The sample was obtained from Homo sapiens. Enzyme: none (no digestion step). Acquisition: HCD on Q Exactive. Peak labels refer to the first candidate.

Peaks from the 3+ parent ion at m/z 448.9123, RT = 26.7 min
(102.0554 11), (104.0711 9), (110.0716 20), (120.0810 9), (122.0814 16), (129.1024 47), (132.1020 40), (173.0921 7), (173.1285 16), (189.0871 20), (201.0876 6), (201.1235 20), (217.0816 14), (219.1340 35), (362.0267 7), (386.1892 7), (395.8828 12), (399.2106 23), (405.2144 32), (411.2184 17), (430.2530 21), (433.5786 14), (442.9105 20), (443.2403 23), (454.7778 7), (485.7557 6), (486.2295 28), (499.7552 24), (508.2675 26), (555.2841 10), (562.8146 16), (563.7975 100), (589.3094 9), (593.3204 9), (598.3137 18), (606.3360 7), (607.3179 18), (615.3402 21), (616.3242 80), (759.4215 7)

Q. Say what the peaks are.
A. y1 +L (132.1020), y2 +S (219.1340), y7^2 (430.2530), b4 (486.2295), b6^2 +ER (386.1892), b8^2 +VQ (499.7552), b9^2 +K (563.7975), b10^2 +S (607.3179), y2-H2O (201.1235), b9-NH3^2 (555.2841), b10-H2O^2 (598.3137), precursor-H2O^3 (442.9105), precursor-NH3^3 (443.2403), int(EA-CO) (173.0921), int(EA) (201.0876), imm. E (102.0554)

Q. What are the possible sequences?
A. REAEERVQKSL
Estimated probability: 0.99

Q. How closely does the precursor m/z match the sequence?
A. Error -0.5 ppm vs. calculated m/z 448.9125.

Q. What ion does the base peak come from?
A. m/z 563.7975 is labelled b9^2, which refers to the first 9 residues (REAEERVQK), charge 2+.

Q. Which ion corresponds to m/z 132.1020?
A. For m/z 132.1020, the assignment is y1: the last residue (L), charge 1+.